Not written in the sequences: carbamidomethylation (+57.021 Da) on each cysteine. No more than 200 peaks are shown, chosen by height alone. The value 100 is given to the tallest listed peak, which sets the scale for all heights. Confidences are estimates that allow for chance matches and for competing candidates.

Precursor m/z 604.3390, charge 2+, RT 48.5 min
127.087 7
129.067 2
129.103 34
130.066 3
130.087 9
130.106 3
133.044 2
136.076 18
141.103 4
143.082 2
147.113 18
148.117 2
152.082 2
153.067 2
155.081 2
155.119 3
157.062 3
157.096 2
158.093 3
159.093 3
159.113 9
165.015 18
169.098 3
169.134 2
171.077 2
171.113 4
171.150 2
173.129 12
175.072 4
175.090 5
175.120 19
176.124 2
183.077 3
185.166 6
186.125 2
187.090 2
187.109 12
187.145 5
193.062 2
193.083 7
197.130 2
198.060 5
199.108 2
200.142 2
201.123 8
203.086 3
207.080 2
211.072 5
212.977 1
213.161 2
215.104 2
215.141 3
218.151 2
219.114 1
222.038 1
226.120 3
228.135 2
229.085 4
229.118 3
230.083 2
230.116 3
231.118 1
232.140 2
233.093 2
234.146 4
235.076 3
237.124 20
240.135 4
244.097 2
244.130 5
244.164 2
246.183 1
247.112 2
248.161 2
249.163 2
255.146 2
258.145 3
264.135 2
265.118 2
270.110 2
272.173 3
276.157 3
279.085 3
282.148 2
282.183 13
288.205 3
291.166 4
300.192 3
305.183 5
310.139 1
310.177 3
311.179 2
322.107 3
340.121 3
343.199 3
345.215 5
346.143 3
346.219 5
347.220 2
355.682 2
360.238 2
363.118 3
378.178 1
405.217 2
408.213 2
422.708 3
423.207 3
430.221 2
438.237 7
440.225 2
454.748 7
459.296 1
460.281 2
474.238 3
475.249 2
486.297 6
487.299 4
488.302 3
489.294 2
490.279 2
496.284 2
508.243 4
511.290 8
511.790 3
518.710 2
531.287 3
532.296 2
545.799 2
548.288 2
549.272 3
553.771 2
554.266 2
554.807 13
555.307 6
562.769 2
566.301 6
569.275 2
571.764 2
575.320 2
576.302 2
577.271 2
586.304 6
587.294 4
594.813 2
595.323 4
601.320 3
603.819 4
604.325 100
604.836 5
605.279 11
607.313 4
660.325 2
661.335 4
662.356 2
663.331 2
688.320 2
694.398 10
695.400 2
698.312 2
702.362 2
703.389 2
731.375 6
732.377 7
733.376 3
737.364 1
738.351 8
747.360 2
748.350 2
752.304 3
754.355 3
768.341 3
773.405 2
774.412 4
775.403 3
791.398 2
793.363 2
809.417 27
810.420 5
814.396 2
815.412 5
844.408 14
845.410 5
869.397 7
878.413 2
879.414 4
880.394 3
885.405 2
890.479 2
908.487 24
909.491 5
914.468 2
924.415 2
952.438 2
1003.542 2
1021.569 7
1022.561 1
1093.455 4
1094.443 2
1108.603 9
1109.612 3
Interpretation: VSLVDKQFGSK - 0.99
Molecular formula: C54H90N14O17
Error: +2.2 ppm
Matched intensity: 30%
Bond coverage: 10 of 10
Observed mass: 1206.663 Da
Stretches of unproven order: none
Ion assignments:
* 129.103 = y1-H2O+
* 809.417 = y7+
* 908.487 = y8+
* 147.113 = y1+
* 554.807 = y10++
* 282.183 = b3-H2O+
* 187.109 = b2+
* 694.398 = y6+
* 130.087 = y1-NH3+
* 159.113 = a2+
* 1108.603 = y10+
* 511.290 = y9++
* 1021.569 = y9+
* 454.748 = y8++
* 438.237 = y4+
* 555.307 = y10++ iso1
* 566.301 = y5+
* 909.491 = y8+ iso1
* 810.420 = y7+ iso1
* 234.146 = y2+
* 291.166 = y3+
* 511.790 = y9++ iso1
* 300.192 = b3+
* 169.098 = b2-H2O+
* 1109.612 = y10+ iso1
* 130.106 = y1-H2O+ iso1
* 549.272 = y5-NH3+
* 531.287 = b10++
* 343.199 = internal VDK
* 548.288 = y5-H2O+
* 890.479 = y8-H2O+
* 148.117 = y1+ iso1
* 496.284 = b5-H2O+
* 405.217 = y7++
* 545.799 = y10-H2O++
* 695.400 = y6+ iso1

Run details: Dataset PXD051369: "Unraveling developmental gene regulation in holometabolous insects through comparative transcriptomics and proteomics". The analysed material came from Bombyx mori. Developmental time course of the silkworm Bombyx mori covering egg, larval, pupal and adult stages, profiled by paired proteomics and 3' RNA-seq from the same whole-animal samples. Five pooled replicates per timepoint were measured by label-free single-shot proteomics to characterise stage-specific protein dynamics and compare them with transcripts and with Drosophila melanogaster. Recorded for this sample: material: whole animal; time: pupa, day 3 post-pupation; stage: pupa. The peptides result from digestion with trypsin. Spectra were recorded on Orbitrap Exploris 480 using HCD fragmentation.